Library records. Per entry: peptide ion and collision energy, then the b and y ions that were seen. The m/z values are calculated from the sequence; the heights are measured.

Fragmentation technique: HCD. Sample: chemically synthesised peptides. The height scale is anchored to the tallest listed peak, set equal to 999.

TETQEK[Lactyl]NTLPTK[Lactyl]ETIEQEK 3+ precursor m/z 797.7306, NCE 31
147.113 / 343 (y1)
231.098 / 745 (b2)
276.155 / 116 (y2)
332.145 / 201 (b3)
404.214 / 105 (y3)
502.730 / 181 (b8++)
533.257 / 134 (y4)
538.777 / 63 (y8++)
559.272 / 80 (b9++)
589.301 / 236 (y9++)
607.799 / 63 (b10++)
637.827 / 680 (y10++)
646.341 / 150 (y5)
694.369 / 338 (y11++)
744.893 / 74 (y12++)
747.388 / 499 (y6)
758.380 / 59 (b12++)
822.902 / 12 (b13++)
873.426 / 14 (b14++)
876.431 / 370 (y7)
903.405 / 42 (b7)
966.494 / 22 (y15++)
994.489 / 105 (b16++)
1004.453 / 183 (b8)
1058.518 / 61 (b17++)
1117.537 / 26 (b9)
1145.568 / 8 (y18++)
1177.595 / 123 (y9)
1274.647 / 999 (y10)
1387.731 / 13 (y11)
1488.779 / 21 (y12)

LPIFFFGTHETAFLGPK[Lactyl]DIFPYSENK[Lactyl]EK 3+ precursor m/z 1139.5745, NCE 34
147.113 / 87 (y1)
211.144 / 313 (b2)
324.228 / 60 (b3)
476.271 / 84 (y3)
590.314 / 193 (y4)
719.357 / 71 (y5)
806.389 / 213 (y6)
869.930 / 67 (y13++)
923.503 / 62 (b8)
969.452 / 175 (y7)
1060.562 / 54 (b9)
1066.505 / 999 (y8)
1213.573 / 428 (y9)
1290.652 / 132 (b11)
1326.645 / 98 (y22++)
1326.658 / 98 (y10)
1361.689 / 132 (b12)
1441.685 / 119 (y11)
1508.757 / 156 (b13)

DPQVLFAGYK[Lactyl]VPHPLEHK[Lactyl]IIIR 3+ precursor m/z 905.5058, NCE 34
175.119 / 244 (y1)
213.087 / 70 (b2)
288.203 / 68 (y2)
341.146 / 496 (b3)
401.287 / 44 (y3)
440.214 / 370 (b4)
514.371 / 29 (y4)
553.298 / 208 (b5)
595.866 / 199 (y9++)
664.396 / 62 (y10++)
700.366 / 71 (b6)
712.922 / 259 (y11++)
714.487 / 32 (y5)
762.456 / 35 (y12++)
851.546 / 107 (y6)
862.515 / 56 (y13++)
972.557 / 107 (y15++)
980.589 / 40 (y7)
1008.075 / 126 (y16++)
1081.610 / 154 (y17++)
1138.152 / 187 (y18++)
1187.686 / 31 (y19++)
1190.726 / 679 (y9)
1251.715 / 28 (y20++)
1327.784 / 79 (y10)
1424.837 / 999 (y11)
1523.906 / 126 (y12)
1724.022 / 37 (y13)

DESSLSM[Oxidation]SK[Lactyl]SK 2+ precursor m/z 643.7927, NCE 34
147.113 / 710 (y1)
234.145 / 125 (y2)
245.077 / 999 (b2)
434.261 / 208 (y3)
521.293 / 165 (y4)
619.257 / 344 (b6)
668.328 / 125 (y5)
755.360 / 591 (y6)
868.444 / 204 (y7)
955.477 / 171 (y8)
1042.509 / 205 (y9)

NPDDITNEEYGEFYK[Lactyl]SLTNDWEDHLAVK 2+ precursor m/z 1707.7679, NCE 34
147.113 / 313 (y1)
430.302 / 236 (y4)
442.157 / 999 (b4)
567.361 / 332 (y5)
682.388 / 264 (y6)
997.510 / 316 (y8)
1527.744 / 273 (y13)

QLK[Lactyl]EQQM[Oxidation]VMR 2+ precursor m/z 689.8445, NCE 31
175.119 / 839 (y1)
242.150 / 339 (b2)
306.159 / 546 (y2)
404.694 / 10 (y6++)
405.228 / 263 (y3)
442.266 / 299 (b3)
537.268 / 103 (b8++)
552.263 / 370 (y4)
569.273 / 469 (y8++)
571.309 / 211 (b4)
625.815 / 58 (y9++)
680.322 / 540 (y5)
699.367 / 33 (b5)
808.380 / 724 (y6)
937.423 / 999 (y7)
1073.530 / 711 (b8)
1137.539 / 526 (y8)
1250.623 / 42 (y9)

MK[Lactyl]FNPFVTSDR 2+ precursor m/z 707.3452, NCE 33
175.119 / 176 (y1)
290.146 / 19 (y2)
332.164 / 579 (b2)
377.178 / 53 (y3)
411.211 / 45 (y7++)
468.233 / 7 (y8++)
478.226 / 193 (y4)
479.232 / 174 (b3)
577.294 / 108 (y5)
593.275 / 28 (b4)
641.825 / 5 (y10++)
690.328 / 9 (b5)
724.362 / 83 (y6)
821.415 / 888 (y7)
935.458 / 464 (y8)
936.465 / 166 (b7)
1037.512 / 6 (b8)
1082.526 / 999 (y9)
1282.643 / 55 (y10)

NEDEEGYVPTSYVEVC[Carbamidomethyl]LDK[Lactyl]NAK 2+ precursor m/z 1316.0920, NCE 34
147.113 / 311 (y1)
218.150 / 585 (y2)
244.093 / 999 (b2)
332.193 / 381 (y3)
359.120 / 396 (b3)
488.162 / 575 (b4)
532.309 / 956 (y4)
617.205 / 215 (b5)
647.336 / 857 (y5)
674.226 / 235 (b6)
760.420 / 430 (y6)
837.290 / 312 (b7)

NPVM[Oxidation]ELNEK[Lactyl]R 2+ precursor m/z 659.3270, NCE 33
175.119 / 999 (y1)
212.103 / 448 (b2)
311.171 / 629 (b3)
375.235 / 470 (y2)
504.278 / 137 (y3)
602.306 / 94 (y9++)
618.321 / 501 (y4)
731.405 / 480 (y5)
860.447 / 588 (y6)
1007.483 / 141 (y7)
1106.551 / 54 (y8)

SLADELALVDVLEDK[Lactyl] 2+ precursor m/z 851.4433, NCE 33
201.123 / 860 (b2)
272.160 / 223 (b3)
334.161 / 554 (y2)
387.187 / 210 (b4)
463.203 / 337 (y3)
516.230 / 167 (b5)
576.288 / 482 (y4)
629.314 / 124 (b6)
675.356 / 392 (y5)
700.351 / 113 (b7)
790.383 / 705 (y6)
813.435 / 42 (b8)
889.451 / 712 (y7)
1002.535 / 836 (y8)
1073.573 / 999 (y9)
1186.656 / 451 (y10)
1315.699 / 162 (y11)
1430.726 / 272 (y12)
1501.763 / 238 (y13)

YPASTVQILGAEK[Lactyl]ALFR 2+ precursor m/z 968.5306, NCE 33
175.119 / 371 (y1)
261.123 / 251 (b2)
322.187 / 43 (y2)
332.160 / 133 (b3)
419.193 / 92 (b4)
435.271 / 38 (y3)
506.309 / 65 (y4)
520.240 / 71 (b5)
706.425 / 112 (y5)
747.367 / 143 (b7)
835.467 / 111 (y6)
860.451 / 106 (b8)
886.999 / 38 (y16++)
906.504 / 123 (y7)
963.526 / 940 (y8)
1076.610 / 999 (y9)
1189.694 / 591 (y10)
1317.753 / 819 (y11)
1416.821 / 308 (y12)
1517.869 / 183 (y13)
1604.901 / 247 (y14)
1675.938 / 222 (y15)

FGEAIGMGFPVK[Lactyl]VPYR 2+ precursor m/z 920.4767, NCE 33
175.119 / 111 (y1)
205.097 / 197 (b2)
334.140 / 338 (b3)
338.182 / 15 (y2)
405.177 / 375 (b4)
435.235 / 435 (y3)
518.261 / 16 (b5)
534.303 / 131 (y4)
575.282 / 13 (b6)
706.323 / 10 (b7)
734.420 / 86 (y5)
763.344 / 17 (b8)
833.488 / 32 (y6)
930.541 / 927 (y7)
1077.609 / 166 (y8)
1134.631 / 615 (y9)
1265.671 / 201 (y10)
1322.693 / 999 (y11)
1435.777 / 160 (y12)
1506.814 / 32 (y13)